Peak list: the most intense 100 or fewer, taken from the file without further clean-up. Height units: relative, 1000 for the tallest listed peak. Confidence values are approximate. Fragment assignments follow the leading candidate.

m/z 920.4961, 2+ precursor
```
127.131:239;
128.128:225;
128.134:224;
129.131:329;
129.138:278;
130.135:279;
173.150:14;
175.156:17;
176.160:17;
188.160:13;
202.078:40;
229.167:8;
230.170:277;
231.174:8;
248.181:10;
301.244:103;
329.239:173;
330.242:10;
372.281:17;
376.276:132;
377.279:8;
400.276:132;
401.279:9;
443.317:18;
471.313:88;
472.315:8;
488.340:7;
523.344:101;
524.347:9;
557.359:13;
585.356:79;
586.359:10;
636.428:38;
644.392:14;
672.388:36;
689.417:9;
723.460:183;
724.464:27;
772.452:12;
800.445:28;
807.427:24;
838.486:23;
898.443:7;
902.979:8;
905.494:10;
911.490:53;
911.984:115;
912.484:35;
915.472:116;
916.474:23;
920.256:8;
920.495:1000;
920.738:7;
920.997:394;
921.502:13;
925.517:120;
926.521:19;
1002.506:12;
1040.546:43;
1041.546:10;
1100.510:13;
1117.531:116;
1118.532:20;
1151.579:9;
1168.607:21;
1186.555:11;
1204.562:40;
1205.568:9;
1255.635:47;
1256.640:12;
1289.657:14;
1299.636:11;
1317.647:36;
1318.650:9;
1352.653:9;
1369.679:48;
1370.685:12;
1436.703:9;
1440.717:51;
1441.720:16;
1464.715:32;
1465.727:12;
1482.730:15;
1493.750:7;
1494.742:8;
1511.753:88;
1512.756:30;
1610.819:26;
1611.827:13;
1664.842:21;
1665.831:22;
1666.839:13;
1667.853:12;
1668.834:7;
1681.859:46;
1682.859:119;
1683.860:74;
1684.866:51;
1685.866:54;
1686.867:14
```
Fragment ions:
  376.276 y1+ +K[+229.1629]
  523.344 y2+ +F
  636.428 y3+ +L
  723.460 y4+ +S
  838.486 y5+ +D
  925.517 y6+ +S
  1040.546 y7+ +D
  1168.607 y8+ +Q
  1255.635 y9+ +S
  1369.679 y10+ +N
  1440.717 y11+ +A
  1511.753 y12+ +A
  329.239 b1+ +[+229.1629]-V
  400.276 b2+ +A
  471.313 b3+ +A
  585.356 b4+ +N
  672.388 b5+ +S
  800.445 b6+ +Q
  915.472 b7+ +D
  1002.506 b8+ +S
  1117.531 b9+ +D
  1204.562 b10+ +S
  1317.647 b11+ +L
  1464.715 b12+ +F
  1151.579 y8-NH3+
  1352.653 y10-NH3+
  1493.750 y12-H2O+
  898.443 b7-NH3+
  1100.510 b9-NH3+
  1186.555 b10-H2O+
  1299.636 b11-H2O+
  301.244 a1+
  372.281 a2+
  443.317 a3+
  557.359 a4+
  644.392 a5+
  772.452 a6+
  1289.657 a11+
  911.490 precursor-H2O++
  911.984 precursor-NH3++
  920.495 precursor++
  230.170 intact tag
  127.131 reporter ion
  128.128 reporter ion
  128.134 reporter ion
  129.131 reporter ion
  129.138 reporter ion
  130.135 reporter ion
  231.174 intact tag iso1
  330.242 b1+ iso1
  377.279 y1+ iso1
  401.279 b2+ iso1
  472.315 b3+ iso1
  524.347 y2+ iso1
  586.359 b4+ iso1
  724.464 y4+ iso1
  912.484 precursor-NH3++ iso1
  916.474 b7+ iso1
  920.997 precursor++ iso1
  921.502 precursor++ iso2
  926.521 y6+ iso1
  1041.546 y7+ iso1
  1118.532 b9+ iso1
  1205.568 b10+ iso1
  1256.640 y9+ iso1
  1318.650 b11+ iso1
  1370.685 y10+ iso1
  1441.720 y11+ iso1
  1465.727 b12+ iso1
  1494.742 y12-H2O+ iso1
  1512.756 y12+ iso1
Best match: [+229.1629]-VAANSQDSDSLFK[+229.1629]
Probability correct: 99%
Modified residues: a TMT 6/10/11-plex tag on the N-terminus and a TMT 6/10/11-plex tag on K13
Calculated mass: 1838.9780 Da
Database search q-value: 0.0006
Neutral mass: 1838.978 Da

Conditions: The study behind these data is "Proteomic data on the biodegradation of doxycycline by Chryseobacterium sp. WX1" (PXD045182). Sample source (organism): Chryseobacterium sp. P567. Experimental condition: strain: WX1; material: cells; time: 24 h; medium: doxycycline degradation medium. The proteins underwent trypsin digestion. Fragmentation: HCD; instrument: Orbitrap Exploris 480.